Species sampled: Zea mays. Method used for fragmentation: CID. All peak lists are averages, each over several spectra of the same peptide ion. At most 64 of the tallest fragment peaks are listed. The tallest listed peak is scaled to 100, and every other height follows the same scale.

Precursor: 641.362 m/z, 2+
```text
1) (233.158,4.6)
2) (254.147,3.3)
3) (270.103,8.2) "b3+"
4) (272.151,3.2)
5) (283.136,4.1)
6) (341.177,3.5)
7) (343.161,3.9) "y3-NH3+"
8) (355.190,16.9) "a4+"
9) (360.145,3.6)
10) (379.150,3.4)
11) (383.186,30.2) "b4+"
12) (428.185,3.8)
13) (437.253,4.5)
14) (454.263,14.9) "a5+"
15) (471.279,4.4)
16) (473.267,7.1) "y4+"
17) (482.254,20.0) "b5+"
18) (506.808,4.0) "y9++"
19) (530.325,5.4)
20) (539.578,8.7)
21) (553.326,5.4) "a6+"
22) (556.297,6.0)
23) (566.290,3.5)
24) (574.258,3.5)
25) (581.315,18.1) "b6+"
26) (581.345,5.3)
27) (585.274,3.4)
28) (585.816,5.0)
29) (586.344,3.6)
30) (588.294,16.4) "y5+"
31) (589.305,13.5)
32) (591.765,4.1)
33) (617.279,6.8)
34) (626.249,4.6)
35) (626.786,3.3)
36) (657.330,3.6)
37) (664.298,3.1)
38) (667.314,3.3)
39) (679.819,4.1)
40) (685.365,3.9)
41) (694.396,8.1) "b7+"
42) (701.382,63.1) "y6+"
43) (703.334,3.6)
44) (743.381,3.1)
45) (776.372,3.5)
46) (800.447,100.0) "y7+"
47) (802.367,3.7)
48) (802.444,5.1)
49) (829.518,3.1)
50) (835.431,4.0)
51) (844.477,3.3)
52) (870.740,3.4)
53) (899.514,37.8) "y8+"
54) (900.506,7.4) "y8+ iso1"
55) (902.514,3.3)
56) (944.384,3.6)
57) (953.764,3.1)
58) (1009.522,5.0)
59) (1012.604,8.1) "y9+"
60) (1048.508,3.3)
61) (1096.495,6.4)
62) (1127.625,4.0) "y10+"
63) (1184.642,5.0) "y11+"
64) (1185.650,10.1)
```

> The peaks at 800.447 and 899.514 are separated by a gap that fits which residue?
The spacing of 99.067 matches valine (V), whose residue mass is 99.068.

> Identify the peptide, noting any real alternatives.
PGDLVVIDLQGR
Probability: 0.99
Lower-ranked matches: none close

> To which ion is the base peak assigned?
mz=800.447; ion=y7+; description=the last 7 residues (VIDLQGR), charge 1+

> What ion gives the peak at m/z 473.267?
The ion y4+ accounts for m/z 473.267: the last 4 residues (LQGR), charge 1+.

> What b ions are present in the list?
b3, b4, b5, b6 and b7.